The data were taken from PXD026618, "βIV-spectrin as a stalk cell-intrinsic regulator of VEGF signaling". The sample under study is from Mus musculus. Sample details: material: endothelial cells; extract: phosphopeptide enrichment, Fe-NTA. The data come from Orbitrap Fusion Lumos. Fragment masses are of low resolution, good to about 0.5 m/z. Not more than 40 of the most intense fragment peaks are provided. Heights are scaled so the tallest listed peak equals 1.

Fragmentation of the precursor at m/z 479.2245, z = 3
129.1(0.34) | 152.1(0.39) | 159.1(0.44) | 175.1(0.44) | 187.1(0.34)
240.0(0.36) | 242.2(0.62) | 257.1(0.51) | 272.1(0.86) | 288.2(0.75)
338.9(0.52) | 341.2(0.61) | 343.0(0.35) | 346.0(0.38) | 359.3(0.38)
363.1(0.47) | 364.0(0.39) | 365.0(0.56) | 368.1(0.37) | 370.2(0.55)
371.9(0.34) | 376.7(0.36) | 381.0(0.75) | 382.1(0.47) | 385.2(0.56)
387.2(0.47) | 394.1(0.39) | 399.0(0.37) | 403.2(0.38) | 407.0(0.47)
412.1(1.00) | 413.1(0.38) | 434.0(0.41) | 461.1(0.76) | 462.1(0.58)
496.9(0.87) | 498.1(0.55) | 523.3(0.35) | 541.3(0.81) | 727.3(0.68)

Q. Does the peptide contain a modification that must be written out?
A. Yes, it carries phosphorylation on S10.

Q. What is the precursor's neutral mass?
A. A neutral mass of 1434.652 Da follows from (m/z − 1.00728) × 3.

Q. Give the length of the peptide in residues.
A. 12 residues in total.

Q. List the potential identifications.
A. IQQQLGEEAS(ph)PR [firm]

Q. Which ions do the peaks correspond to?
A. 175.1 y1 | 242.2 b2 | 272.1 y2 | 341.2 y3-H3PO4 | 370.2 b3

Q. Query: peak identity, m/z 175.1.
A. At m/z 175.1: y1, corresponding to the last residue (R), charge 1+.

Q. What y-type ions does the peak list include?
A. y1 and y2.